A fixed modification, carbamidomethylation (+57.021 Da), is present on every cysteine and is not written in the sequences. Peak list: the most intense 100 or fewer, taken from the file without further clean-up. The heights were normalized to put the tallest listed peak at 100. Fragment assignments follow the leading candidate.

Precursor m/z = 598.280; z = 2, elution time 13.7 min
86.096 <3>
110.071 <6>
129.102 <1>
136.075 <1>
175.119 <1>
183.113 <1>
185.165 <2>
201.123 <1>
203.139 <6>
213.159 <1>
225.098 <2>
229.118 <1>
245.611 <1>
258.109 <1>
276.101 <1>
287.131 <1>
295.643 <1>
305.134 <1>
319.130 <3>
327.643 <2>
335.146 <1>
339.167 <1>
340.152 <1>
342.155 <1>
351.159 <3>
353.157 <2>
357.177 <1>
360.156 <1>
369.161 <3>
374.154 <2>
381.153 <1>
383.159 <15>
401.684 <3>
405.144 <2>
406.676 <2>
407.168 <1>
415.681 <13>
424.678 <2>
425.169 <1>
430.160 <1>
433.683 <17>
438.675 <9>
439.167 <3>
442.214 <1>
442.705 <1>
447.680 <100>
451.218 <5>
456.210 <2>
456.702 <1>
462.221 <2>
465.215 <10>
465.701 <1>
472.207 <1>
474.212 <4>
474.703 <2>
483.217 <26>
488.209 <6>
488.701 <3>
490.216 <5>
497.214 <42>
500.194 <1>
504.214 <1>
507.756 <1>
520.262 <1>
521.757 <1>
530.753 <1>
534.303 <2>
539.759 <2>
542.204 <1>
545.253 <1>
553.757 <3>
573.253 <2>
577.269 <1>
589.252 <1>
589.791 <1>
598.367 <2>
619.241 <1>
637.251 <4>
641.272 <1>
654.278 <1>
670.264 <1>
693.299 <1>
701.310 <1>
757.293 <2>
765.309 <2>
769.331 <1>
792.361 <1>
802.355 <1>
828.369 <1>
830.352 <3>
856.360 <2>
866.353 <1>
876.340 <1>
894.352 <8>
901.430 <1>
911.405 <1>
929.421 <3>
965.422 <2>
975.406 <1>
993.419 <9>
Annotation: 203.139 y2 +IA, 225.098 b2 +HS, 353.157 b3 +Q, 490.216 b4 +H, 637.251 b5 +M(ox), 319.130 b5(2+), 765.309 b6 +Q, 383.159 b6(2+), 894.352 b7 +E, 447.680 b7(2+), 993.419 b8 +V, 497.214 b8(2+), 553.757 b9(2+) +I, 335.146 b3-H2O, 472.207 b4-H2O, 573.253 b5-CH4SO, 619.241 b5-H2O, 701.310 b6-CH4SO, 374.154 b6-H2O(2+), 830.352 b7-CH4SO, 876.340 b7-H2O, 438.675 b7-H2O(2+), 439.167 b7-NH3(2+), 929.421 b8-CH4SO, 975.406 b8-H2O, 488.209 b8-H2O(2+), 488.701 b8-NH3(2+), 462.221 a4, 866.353 a7, 965.422 a8, 185.165 internal-VI-CO, 201.123 internal-EV-CO, 213.159 internal-VI, 229.118 internal-EV, 258.109 internal-QE, 276.101 internal-M(ox)Q, 339.167 internal-QEV-H2O, 357.177 internal-QEV, 405.144 internal-M(ox)QE, 500.194 internal-SQHM(ox), 504.214 internal-M(ox)QEV, 542.204 internal-HM(ox)QE, 86.096 imm. L/I, 110.071 imm. H
Hits:
1. HSQHM(ox)QEVIA, probability 0.99
PTMs: oxidation on M5
Molecular formula: C49H78N16O17S
Calculated mass: 1194.5452 Da
Bond coverage: 8 of 9
Protein's organism: Pisum sativum
Measured neutral mass: 1194.545 Da
Stretches of unproven order: H1-S2

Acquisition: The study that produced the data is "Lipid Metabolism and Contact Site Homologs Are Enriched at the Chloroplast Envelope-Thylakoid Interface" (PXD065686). Sample origin: Lathyrus oleraceus. Sample conditions: material: chloroplast membrane fraction; extract: sucrose gradient membrane fraction, in-gel tryptic digest. Protein cleavage by trypsin. Note that the instrument was Orbitrap Eclipse.